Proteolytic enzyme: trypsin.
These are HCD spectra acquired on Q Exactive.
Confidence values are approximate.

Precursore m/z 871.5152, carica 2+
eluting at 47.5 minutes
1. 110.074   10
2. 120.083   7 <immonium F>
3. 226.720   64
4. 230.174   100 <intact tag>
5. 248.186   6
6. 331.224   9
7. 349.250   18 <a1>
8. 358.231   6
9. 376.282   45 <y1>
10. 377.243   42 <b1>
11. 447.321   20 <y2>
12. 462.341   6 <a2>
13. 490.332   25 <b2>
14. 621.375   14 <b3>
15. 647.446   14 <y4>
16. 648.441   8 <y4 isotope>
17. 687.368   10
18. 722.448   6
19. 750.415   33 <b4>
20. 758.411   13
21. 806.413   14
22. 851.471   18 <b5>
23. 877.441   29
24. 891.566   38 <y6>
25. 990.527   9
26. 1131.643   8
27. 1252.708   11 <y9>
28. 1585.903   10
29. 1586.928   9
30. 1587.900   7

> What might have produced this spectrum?
1. [TMT6plex]-FIMETPFSLAK[TMT6plex] (confidence 0.99)

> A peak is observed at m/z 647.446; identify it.
Ion y4 is the peak at m/z 647.446: the last 4 residues (SLAK), charge 1+.

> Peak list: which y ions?
y1, y2, y4, y6 and y9.

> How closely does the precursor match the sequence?
Calc. m/z 871.5018, error +15.4 ppm.